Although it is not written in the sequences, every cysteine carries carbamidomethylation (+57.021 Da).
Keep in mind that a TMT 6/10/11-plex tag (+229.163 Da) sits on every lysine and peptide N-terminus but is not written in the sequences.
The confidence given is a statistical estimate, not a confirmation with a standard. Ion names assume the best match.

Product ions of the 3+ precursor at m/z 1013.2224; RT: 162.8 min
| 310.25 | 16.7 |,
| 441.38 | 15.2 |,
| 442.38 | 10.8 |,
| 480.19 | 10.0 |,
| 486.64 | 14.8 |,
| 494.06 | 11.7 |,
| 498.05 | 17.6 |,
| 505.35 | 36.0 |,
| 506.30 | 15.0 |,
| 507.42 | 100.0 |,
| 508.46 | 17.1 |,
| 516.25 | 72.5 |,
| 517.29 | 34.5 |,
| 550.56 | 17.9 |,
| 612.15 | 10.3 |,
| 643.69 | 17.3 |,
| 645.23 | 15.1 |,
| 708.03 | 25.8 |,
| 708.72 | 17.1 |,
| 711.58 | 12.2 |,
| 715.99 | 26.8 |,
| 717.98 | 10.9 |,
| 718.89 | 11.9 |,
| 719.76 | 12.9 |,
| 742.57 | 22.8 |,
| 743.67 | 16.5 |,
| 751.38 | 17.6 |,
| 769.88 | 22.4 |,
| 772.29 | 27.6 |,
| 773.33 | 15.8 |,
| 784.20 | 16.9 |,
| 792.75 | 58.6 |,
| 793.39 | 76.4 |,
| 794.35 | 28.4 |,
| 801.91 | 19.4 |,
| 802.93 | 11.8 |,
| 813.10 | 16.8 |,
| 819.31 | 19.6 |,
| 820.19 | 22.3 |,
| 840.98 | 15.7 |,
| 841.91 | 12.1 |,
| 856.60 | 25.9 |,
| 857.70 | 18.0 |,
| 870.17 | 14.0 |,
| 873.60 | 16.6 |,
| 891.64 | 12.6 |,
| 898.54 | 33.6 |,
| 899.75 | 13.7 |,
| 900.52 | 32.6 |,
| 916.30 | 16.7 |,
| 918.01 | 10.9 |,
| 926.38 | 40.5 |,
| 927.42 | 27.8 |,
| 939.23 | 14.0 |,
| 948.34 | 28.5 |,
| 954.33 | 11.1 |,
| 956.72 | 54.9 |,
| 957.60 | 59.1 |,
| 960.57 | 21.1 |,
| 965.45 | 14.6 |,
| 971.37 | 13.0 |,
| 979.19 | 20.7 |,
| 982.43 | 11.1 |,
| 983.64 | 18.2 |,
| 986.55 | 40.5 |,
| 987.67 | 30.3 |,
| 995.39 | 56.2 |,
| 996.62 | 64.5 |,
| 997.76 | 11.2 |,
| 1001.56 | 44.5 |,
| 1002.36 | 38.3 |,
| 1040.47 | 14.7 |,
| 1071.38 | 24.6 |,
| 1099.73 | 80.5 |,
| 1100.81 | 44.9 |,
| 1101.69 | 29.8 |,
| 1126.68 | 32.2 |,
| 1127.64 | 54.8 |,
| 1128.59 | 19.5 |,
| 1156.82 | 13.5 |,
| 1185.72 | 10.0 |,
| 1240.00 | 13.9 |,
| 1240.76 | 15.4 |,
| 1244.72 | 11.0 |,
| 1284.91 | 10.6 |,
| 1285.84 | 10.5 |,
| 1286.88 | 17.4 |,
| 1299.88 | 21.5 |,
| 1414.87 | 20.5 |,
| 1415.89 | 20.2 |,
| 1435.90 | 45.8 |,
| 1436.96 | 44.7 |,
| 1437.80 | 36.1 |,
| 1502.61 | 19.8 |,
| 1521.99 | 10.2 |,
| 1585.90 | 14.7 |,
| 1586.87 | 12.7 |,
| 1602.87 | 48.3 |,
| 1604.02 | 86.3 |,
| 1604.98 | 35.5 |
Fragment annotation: y4 (516.25); y5 (645.23); y7 (819.31); y9^2+ (507.42); y10 (1126.68); y13 (1435.90); y13^2+ (718.89); b2 (505.35); b6 (873.60); b7 (986.55); b8 (1099.73); b9 (1156.82); b11 (1414.87); b13 (1602.87); b13^2+ (801.91); b16^2+ (956.72); b2 13C (506.30); b7 13C (987.67); b8 13C (1100.81); b11 13C (1415.89); y13 13C (1436.96)
Peptide matches:
1. QFPGLTIIGEESTPVILPPSSEPMLR (99%)
Modifications: only the fixed ones | Error: +1.5 ppm | Intensity explained: 30% | Protein match: 3'(2'),5'-bisphosphate nucleotidase (PAPYR_5503, A0ABQ8UJY9) | Residues: 63-88 | Organism: Paratrimastix pyriformis

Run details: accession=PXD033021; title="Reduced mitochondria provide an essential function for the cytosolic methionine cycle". The material is from Paratrimastix pyriformis. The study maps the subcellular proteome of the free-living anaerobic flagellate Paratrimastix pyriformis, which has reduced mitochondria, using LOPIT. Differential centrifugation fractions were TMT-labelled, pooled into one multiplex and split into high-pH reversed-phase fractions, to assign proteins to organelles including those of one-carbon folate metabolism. Recorded for this sample: material: cells; tmt channels: differential centrifugation subcellular fractions (LOPIT). Digestion of the proteins employed trypsin. How were the spectra acquired? On Orbitrap Fusion, using CID. The fragment scans are low resolution (about ±0.5 m/z).